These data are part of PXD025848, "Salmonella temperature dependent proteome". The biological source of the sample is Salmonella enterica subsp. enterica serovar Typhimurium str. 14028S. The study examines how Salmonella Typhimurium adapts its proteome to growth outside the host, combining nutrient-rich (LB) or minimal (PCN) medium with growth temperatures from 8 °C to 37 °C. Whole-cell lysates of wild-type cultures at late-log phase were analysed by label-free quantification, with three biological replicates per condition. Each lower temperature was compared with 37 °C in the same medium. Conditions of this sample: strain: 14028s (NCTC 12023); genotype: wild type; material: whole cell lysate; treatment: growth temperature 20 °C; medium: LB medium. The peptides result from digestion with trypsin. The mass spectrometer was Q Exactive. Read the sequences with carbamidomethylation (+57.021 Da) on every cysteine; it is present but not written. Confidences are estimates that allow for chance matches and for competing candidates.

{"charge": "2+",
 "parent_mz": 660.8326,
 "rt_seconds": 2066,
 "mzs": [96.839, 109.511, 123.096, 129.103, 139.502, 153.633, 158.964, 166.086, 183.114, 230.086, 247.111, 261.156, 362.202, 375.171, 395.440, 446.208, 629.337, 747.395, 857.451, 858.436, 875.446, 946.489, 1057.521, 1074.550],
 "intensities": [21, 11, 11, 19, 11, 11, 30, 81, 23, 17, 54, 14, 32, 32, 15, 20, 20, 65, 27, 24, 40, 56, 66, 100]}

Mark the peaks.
{"261.16": "y2", "362.20": "y3", "747.40": "y7", "875.45": "y8", "946.49": "y9", "1074.55": "y10", "247.11": "b2", "375.17": "b3", "446.21": "b4", "129.10": "y1-H2O", "857.45": "y8-H2O", "858.44": "y8-NH3", "1057.52": "y10-NH3", "183.11": "b2-CH4SO"}

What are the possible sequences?
VM(ox)QAQGSQLTNK (confidence 99%)